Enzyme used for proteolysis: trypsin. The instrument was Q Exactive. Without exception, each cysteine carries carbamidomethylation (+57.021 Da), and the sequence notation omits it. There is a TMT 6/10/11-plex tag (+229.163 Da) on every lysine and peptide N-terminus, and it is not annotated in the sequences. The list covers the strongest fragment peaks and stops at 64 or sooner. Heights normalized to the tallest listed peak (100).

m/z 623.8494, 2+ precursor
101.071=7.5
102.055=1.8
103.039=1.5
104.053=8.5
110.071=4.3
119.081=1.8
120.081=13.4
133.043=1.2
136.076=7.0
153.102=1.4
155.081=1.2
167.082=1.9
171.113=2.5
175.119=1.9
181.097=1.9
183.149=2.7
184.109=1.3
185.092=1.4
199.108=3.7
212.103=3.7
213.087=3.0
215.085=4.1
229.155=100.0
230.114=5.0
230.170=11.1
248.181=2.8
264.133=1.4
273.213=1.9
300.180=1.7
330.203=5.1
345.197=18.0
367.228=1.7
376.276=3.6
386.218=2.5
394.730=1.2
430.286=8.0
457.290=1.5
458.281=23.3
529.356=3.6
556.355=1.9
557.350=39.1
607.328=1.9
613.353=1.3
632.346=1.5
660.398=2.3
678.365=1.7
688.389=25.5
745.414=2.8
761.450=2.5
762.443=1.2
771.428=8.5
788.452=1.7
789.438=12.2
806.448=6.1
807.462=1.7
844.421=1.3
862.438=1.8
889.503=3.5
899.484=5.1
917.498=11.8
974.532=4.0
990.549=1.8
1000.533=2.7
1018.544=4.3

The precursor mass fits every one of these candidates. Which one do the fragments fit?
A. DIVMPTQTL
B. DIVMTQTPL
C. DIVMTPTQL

B (DIVMTQTPL).

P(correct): 0.99
Explained peaks:
101.071: imm. Q
104.053: imm. M
171.113: internal TP-CO
181.097: internal TP-H2O
199.108: internal TP
212.103: internal TQ-H2O
229.155: y2
230.114: internal TQ
230.170: intact tag
330.203: y3
345.197: b1
430.286: a2
458.281: b2
529.356: a3
557.350: b3
660.398: a4
688.389: b4
771.428: b5-H2O
789.438: b5
889.503: a6
899.484: b6-H2O
917.498: b6
990.549: a7
1000.533: b7-H2O
1018.544: b7